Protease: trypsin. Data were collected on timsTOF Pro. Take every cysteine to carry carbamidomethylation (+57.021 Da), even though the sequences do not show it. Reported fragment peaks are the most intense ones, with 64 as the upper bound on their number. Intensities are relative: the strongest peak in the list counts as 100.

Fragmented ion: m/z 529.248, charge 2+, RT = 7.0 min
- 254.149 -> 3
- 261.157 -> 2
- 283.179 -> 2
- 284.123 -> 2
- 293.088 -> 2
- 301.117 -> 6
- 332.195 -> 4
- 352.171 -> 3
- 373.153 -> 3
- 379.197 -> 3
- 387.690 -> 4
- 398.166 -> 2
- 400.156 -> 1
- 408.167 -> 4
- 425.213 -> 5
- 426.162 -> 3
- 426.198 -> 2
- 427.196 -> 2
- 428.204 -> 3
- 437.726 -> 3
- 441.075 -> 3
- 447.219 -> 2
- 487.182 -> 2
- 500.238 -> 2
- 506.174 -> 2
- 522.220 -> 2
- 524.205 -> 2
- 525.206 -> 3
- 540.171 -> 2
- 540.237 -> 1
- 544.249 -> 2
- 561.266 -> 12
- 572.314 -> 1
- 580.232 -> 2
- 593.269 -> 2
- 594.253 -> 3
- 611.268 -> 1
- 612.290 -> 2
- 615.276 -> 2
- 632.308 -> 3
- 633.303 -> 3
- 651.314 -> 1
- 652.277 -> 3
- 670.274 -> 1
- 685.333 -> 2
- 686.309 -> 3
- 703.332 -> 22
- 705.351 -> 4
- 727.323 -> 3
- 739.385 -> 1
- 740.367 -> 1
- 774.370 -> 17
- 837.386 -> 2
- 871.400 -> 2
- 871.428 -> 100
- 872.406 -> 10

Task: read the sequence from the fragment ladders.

In neutral form, the 2+ precursor at m/z 529.248 has a mass of 1056.481 Da.

y ions read from the C-terminal end; the starting point is water plus a proton (19.018):
y2 261.157: +242.139 = maybe E + L/I, or K + N; order not shown
y3 332.195: +71.038 = A
y4 447.219: +115.024 = D
y5 561.266: +114.047 = N
y6 632.308: +71.042 = A
y7 703.332: +71.024 = A
y8 774.370: +71.038 = A
y9 871.428: +97.058 = P
From the last y ion to the intact peptide (MH+): 186.06 = maybe W, or A + D, or E + G; order not shown

We read the b series from the N-terminus, starting from a proton (1.007):
b ion 284.123: +283.116 = maybe P + W; order not shown
b ion 426.198: +142.075 = a mass that would fit A + A
b ion 611.268: +185.070 = maybe A + N, or G + Q; order not shown

These steps get as far as <gap 186.06>PAAANDA<gap 242.139>, leaving the gaps open.

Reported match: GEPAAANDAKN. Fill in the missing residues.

186.06 = GE (calculated 186.064)
242.139 = KN (calculated 242.138)
The peptide's calculated mass is 1056.484 Da.

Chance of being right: 0.99
Peak assignments:
* 261.157 = y2
* 284.123 = b3
* 332.195 = y3
* 352.171 = y7(2+)
* 387.690 = y8(2+)
* 425.213 = internal-PAAAN
* 426.198 = b5
* 447.219 = y4
* 540.237 = internal-PAAAND
* 561.266 = y5
* 593.269 = b7-18
* 594.253 = b7-17
* 611.268 = b7
* 615.276 = y6-17
* 632.308 = y6
* 685.333 = y7-18
* 686.309 = y7-17
* 703.332 = y7
* 774.370 = y8
* 871.428 = y9